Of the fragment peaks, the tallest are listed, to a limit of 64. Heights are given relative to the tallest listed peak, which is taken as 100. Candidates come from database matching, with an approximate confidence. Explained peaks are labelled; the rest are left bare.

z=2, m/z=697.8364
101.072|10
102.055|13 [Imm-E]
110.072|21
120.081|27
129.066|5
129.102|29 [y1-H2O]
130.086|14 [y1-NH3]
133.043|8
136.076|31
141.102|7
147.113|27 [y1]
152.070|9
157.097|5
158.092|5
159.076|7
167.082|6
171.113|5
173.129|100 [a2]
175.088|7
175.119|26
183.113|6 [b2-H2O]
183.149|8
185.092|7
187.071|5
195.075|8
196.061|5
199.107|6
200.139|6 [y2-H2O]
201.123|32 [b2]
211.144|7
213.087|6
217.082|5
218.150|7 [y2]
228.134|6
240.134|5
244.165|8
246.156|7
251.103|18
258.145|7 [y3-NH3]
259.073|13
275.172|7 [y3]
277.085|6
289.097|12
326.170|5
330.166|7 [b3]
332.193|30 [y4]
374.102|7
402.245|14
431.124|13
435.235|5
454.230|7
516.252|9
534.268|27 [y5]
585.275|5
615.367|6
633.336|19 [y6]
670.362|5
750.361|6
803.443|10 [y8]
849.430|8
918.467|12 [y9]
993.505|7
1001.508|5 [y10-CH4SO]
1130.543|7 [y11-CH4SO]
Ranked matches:
1. SIEM[+15.9949]DGLVW[+15.9949]GGAK, good, 90%
PTMs: oxidation on M4 and oxidation on W9; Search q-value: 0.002; Order taken from the database: S1-I2, G6-L7

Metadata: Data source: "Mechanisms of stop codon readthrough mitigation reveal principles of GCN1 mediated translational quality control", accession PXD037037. Organisms in this study: Caenorhabditis elegans and Homo sapiens. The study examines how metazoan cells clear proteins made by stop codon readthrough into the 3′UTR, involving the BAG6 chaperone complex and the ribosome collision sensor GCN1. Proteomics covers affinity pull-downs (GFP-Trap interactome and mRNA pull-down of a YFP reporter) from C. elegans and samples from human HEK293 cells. The enzyme used for digestion was trypsin. The peptide ions were fragmented by HCD; the mass spectrometer was Q Exactive HF.